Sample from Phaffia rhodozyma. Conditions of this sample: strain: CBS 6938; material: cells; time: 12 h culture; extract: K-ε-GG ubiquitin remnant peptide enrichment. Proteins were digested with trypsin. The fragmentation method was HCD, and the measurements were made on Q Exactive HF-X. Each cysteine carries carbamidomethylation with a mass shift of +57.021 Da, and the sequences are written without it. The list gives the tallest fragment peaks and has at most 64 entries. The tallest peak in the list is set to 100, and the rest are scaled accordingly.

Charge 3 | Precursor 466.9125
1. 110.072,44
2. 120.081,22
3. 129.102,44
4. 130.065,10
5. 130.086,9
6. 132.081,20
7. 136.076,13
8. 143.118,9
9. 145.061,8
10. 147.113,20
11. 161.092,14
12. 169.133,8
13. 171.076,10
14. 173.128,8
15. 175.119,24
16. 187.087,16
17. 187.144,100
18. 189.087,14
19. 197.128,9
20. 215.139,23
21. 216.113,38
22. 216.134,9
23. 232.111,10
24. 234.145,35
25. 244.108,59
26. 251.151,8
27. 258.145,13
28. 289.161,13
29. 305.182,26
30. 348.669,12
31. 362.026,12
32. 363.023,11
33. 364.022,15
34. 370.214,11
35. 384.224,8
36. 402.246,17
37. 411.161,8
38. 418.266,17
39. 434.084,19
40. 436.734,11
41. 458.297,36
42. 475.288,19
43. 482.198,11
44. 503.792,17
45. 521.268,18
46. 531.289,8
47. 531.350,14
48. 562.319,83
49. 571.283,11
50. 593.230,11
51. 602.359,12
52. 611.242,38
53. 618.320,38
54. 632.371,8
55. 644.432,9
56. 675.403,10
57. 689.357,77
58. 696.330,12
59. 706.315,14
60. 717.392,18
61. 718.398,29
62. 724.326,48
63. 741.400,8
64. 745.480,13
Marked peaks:
  147.113 y1
  234.145 y2
  305.182 y3
  418.266 y4
  475.288 y5
  562.319 y6
  675.403 y7
  411.161 b4
  482.198 b5
  611.242 b6
  724.326 b7
  129.102 y1-H2O
  130.086 y1-NH3
  216.134 y2-H2O
  593.230 b6-H2O
  706.315 b7-H2O
  189.087 a2
  696.330 a7
  258.145 int ISG
  110.072 immonium H
Best candidate: TDGHAELISGLASK [0.99]
Mods: none
Formula: C59H99N17O22
Calculated monoisotopic mass: 1397.7151 Da
From protein: tRNA (adenine(58)-N(1))-methyltransferase catalytic subunit TRM61 (A0A0F7SKV5)
Taxon: Phaffia rhodozyma
Order taken from the database: T1-H4